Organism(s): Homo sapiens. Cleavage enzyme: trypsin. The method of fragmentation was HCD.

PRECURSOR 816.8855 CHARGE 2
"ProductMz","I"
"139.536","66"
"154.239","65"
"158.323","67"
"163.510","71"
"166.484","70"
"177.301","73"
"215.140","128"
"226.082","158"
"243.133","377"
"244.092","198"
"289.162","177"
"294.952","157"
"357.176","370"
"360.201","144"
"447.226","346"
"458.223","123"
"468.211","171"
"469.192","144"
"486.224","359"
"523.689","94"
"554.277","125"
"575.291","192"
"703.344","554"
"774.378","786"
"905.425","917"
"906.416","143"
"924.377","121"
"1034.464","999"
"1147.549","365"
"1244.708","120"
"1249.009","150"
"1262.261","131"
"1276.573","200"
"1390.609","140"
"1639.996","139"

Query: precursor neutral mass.
Neutral mass: 1631.756 Da; formula: (m/z − 1.00728) × 2.

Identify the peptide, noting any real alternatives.
LENELEMAQQSAGGR, 0.99

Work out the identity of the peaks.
{"a2": 215.140, "int(EN-H2O)": 226.082, "b2": 243.133, "int(EN)": 244.092, "y3": 289.162, "b3": 357.176, "y4": 360.201, "y5": 447.226, "a4": 458.223, "b4-H2O": 468.211, "b4-NH3": 469.192, "b4": 486.224, "y6": 575.291, "y7": 703.344, "y8": 774.378, "y9": 905.425, "y10": 1034.464, "y11": 1147.549, "y12": 1276.573}

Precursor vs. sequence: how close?
m/z (calc) = 816.8859; error = -0.5 ppm.